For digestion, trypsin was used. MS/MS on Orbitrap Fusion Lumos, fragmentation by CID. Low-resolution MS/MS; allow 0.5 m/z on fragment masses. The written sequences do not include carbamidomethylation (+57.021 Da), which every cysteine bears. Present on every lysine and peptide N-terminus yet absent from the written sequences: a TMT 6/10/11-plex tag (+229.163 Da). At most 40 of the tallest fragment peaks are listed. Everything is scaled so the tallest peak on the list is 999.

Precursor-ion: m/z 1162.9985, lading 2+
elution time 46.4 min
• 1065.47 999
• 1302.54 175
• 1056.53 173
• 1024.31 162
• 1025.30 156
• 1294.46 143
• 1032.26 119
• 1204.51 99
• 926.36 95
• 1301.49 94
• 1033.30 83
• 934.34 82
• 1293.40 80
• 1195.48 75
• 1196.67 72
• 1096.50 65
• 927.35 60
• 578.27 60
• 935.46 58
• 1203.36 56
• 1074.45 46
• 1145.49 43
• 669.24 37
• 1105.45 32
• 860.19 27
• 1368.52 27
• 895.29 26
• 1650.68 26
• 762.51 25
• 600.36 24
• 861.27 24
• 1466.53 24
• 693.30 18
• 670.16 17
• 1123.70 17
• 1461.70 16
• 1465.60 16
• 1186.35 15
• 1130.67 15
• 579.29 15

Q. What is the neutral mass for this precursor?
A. 2323.982 Da, obtained as 2 × (m/z − 1.00728).

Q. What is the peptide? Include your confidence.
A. AGLES[Phospho]GAEPGDGDS[Phospho]DTTK
Confidence: 95%

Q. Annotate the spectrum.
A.
578.27 → y3
579.29 → y3 iso1
600.36 → b4
669.24 → b5-98
670.16 → b5-98 iso1
693.30 → y4
762.51 → y5-98
860.19 → y5
895.29 → b7
926.36 → b8-98
927.35 → b8-98 iso1
934.34 → y7-98
1024.31 → b8
1032.26 → y7
1033.30 → y7 iso1
1186.35 → y9-18
1195.48 → b11-98
1203.36 → y10-98
1204.51 → y9
1293.40 → b11
1301.49 → y10
1465.60 → b13